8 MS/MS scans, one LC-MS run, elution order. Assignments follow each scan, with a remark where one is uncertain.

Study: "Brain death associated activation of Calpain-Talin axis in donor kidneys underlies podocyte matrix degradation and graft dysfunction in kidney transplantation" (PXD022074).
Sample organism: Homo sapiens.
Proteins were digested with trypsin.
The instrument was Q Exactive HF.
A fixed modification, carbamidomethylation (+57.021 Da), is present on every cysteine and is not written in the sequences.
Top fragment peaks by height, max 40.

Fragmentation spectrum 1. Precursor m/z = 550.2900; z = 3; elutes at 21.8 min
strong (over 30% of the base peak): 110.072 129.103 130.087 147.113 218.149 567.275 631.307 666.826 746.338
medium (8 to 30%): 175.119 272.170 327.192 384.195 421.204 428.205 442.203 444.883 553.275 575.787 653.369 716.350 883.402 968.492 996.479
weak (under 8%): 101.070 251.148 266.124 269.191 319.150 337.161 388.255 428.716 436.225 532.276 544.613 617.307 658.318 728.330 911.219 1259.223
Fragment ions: 101.07 -> immonium Q; 110.07 -> immonium H; 129.10 -> y(1)-H2O; 130.09 -> y(1)-NH3; 147.11 -> y(1); 218.15 -> y(2); 251.15 -> int. HL; 266.12 -> int. HQ; 327.19 -> y(6)^2; 337.16 -> int. HQA; 388.26 -> y(4); 442.20 -> b(8)^2; 544.61 -> precursor-NH3^3; 567.28 -> b(10)^2; 631.31 -> b(11)^2; 653.37 -> y(6); 658.32 -> b(12)-NH3^2; 666.83 -> b(12)^2; 716.35 -> b(13)^2; 728.33 -> b(7)-H2O; 746.34 -> b(7); 883.40 -> b(8); 968.49 -> a(9); 996.48 -> b(9)
Proposed sequence: [Acetyl]-RGSNTTSHLHQAVAK
Reliability: 0.55

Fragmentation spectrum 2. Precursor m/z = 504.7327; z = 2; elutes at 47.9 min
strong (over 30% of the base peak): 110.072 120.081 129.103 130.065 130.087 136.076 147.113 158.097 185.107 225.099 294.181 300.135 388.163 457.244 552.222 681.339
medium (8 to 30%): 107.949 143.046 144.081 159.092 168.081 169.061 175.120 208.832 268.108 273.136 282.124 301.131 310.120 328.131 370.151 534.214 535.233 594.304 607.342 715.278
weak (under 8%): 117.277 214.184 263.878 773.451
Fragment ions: 110.07 -> immonium H; 120.08 -> immonium F; 129.10 -> y(1)-H2O; 130.09 -> y(1)-NH3; 136.08 -> immonium Y; 147.11 -> y(1); 159.09 -> immonium W; 225.10 -> int. SH; 273.14 -> int. HY-CO; 294.18 -> y(2); 300.14 -> a(2); 301.13 -> int. HY; 310.12 -> b(2)-H2O; 328.13 -> b(2); 370.15 -> int. SHY-H2O; 388.16 -> int. SHY; 457.24 -> y(3); 534.21 -> b(4)-H2O; 535.23 -> int. SHYF; 552.22 -> b(4); 594.30 -> y(4); 681.34 -> y(5); 715.28 -> b(5)
Proposed sequence: [Delta:H(2)C(2)]-DWSHYFK
Reliability: 0.80

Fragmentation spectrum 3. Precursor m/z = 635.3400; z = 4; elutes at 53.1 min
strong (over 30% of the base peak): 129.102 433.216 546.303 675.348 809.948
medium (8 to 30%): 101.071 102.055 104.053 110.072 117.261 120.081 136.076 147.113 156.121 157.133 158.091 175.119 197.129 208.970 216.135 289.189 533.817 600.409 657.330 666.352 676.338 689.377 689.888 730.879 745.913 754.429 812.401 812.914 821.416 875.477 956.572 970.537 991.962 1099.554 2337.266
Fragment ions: 101.07 -> immonium Q; 102.06 -> immonium E; 104.05 -> immonium M; 110.07 -> immonium H; 158.09 -> y(1)-NH3; 175.12 -> y(1); 216.14 -> int. SK; 433.22 -> y(4); 546.30 -> y(5); 657.33 -> y(6)-H2O; 675.35 -> y(6); 689.38 -> b(12)^2; 745.91 -> b(13)^2; 809.95 -> b(14)^2; 875.48 -> b(15)^2; 2337.27 -> y(20)
Proposed sequence: ISKIENLSNLHQLQMLELGSNR at M+1
Reliability: 0.90

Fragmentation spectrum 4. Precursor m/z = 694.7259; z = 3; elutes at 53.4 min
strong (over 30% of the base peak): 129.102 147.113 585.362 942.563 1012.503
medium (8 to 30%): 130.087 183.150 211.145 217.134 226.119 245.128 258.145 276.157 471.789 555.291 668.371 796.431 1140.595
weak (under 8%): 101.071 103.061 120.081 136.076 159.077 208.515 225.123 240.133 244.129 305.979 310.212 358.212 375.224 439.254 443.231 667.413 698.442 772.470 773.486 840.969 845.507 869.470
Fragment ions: 101.07 -> immonium Q; 120.08 -> immonium F; 129.10 -> y(1)-H2O; 130.09 -> y(1)-NH3; 147.11 -> y(1); 183.15 -> int. IP-CO; 211.15 -> int. IP; 217.13 -> int. PF-CO; 244.13 -> int. DK; 245.13 -> int. PF; 258.15 -> y(2)-H2O; 276.16 -> y(2); 310.21 -> int. PLV; 358.21 -> int. PFI; 375.22 -> y(3); 439.25 -> int. PLVE; 471.79 -> y(8)^2; 555.29 -> b(4); 585.36 -> y(5); 667.41 -> int. PFIPLV; 668.37 -> b(5); 698.44 -> y(6); 796.43 -> b(6); 845.51 -> y(7); 942.56 -> y(8); 1012.50 -> b(8); 1140.60 -> b(9)
Proposed sequence: [Acetyl]-LRNELQTDKPFIPLVEK
Reliability: 0.80

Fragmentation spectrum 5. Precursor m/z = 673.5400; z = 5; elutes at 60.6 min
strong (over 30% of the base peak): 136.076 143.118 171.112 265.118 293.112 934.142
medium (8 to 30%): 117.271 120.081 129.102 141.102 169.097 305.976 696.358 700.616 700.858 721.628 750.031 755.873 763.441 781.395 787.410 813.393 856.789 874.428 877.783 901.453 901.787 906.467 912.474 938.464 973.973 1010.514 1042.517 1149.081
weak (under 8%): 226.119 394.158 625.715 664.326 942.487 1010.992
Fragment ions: 120.08 -> immonium F; 129.10 -> y(1)-H2O; 136.08 -> immonium Y; 141.10 -> int. PA-CO; 143.12 -> a(2); 169.10 -> int. PA; 171.11 -> b(2); 226.12 -> int. PAG; 265.12 -> int. YE-CO; 293.11 -> int. YE; 394.16 -> int. YET; 755.87 -> y(12)^2; 781.40 -> y(13)-CH4SO^2; 787.41 -> y(19)^3; 813.39 -> y(13)^2; 877.78 -> y(22)^3; 901.45 -> y(23)^3; 901.79 -> y(23)^3 13C; 906.47 -> y(15)-CH4SO^2; 938.46 -> y(15)^2; 973.97 -> y(16)^2; 1010.51 -> y(26)^3; 1042.52 -> y(17)^2
Proposed sequence: GIYETPAGTILYHAHLDIEAFTM[Oxidation]DREVRK at M+1
Reliability: 0.90

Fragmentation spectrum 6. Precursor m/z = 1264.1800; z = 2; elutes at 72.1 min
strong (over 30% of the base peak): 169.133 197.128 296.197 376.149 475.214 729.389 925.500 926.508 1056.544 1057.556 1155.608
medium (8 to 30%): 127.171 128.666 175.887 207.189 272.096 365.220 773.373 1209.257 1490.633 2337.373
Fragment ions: 296.20 -> b(3)-H2O; 729.39 -> y(6); 925.50 -> y(8); 926.51 -> y(8) 13C; 1056.54 -> y(9); 1057.56 -> y(9) 13C; 1155.61 -> y(10)
Proposed sequence: LVTIMLANNETGIVMPVPEISQR at M+2
Reliability: 0.45
Next best: LVTIMLANN[Deamidated]ETGIVMPVPEISQR at M+1 (0.05); LVTIMLAN[Deamidated]NETGIVMPVPEISQR at M+1 (0.05)
Either deamidation, or the instrument picked a heavier isotope.

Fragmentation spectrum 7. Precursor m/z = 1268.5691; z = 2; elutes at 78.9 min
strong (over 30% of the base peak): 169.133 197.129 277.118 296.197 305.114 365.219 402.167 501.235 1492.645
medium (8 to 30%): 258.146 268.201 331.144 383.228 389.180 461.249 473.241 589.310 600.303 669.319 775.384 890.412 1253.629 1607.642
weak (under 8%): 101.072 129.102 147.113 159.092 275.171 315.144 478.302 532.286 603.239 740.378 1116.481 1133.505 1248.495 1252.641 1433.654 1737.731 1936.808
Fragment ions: 101.07 -> immonium Q; 129.10 -> y(1)-H2O; 147.11 -> y(1); 159.09 -> immonium W; 169.13 -> int. PV-CO; 197.13 -> int. PV; 258.15 -> y(2)-NH3; 275.17 -> y(2); 277.12 -> a(2); 296.20 -> int. PVV; 305.11 -> b(2); 315.14 -> int. WQ; 383.23 -> int. PVVS; 402.17 -> b(3); 461.25 -> y(3); 473.24 -> a(4); 501.24 -> b(4); 532.29 -> y(4); 589.31 -> y(5); 600.30 -> b(5); 603.24 -> int. PFDQD; 669.32 -> b(6)-H2O; 775.38 -> y(6); 890.41 -> y(7); 1116.48 -> y(9)-NH3; 1133.51 -> y(9); 1492.65 -> y(12); 1936.81 -> y(16)
Proposed sequence: [Delta:H(2)C(2)]-DYPVVSIEDPFDQDDWGAWQK
Reliability: 0.90

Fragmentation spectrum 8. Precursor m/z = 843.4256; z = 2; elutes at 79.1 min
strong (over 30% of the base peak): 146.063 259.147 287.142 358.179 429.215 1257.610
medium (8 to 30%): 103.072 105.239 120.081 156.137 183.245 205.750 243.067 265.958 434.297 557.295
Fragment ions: none made
Proposed sequence: unknown